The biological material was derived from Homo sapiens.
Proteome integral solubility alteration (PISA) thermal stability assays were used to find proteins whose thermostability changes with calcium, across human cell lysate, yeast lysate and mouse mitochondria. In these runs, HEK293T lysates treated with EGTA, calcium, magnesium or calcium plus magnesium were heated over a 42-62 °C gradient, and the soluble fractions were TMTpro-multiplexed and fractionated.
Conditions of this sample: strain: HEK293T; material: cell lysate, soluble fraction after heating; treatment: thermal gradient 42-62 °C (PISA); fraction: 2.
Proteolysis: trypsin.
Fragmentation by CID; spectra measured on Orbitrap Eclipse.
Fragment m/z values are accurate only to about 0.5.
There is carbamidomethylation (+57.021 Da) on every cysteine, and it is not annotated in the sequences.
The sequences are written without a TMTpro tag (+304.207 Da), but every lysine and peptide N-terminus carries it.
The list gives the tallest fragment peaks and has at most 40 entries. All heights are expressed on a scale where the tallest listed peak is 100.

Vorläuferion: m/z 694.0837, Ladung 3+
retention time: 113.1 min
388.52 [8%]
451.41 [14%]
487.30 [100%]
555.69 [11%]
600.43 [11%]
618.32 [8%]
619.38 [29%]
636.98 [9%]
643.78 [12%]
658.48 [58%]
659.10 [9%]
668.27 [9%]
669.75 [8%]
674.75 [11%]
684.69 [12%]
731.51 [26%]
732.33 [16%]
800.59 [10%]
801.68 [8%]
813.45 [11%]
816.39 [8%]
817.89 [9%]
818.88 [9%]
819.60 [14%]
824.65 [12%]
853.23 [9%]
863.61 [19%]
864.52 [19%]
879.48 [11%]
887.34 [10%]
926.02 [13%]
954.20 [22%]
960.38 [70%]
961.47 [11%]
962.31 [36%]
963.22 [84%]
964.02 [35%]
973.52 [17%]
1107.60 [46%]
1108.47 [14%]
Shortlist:
  AQDLFLDGVPLRK	confident, 99%
Calculated monoisotopic mass: 2079.2338 Da
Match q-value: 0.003
Protein: E3 ubiquitin-protein ligase RNF213 (RNF213, Q63HN8)
Location: 2728-2740
Organism: Homo sapiens
Fragment ions: 451.41 = y1; 487.30 = y6^2; 619.38 = b3; 731.51 = y10^2; 800.59 = y4-NH3; 853.23 = y12^2; 879.48 = b5; 973.52 = y6; 1107.60 = b7; 1108.47 = b7 13C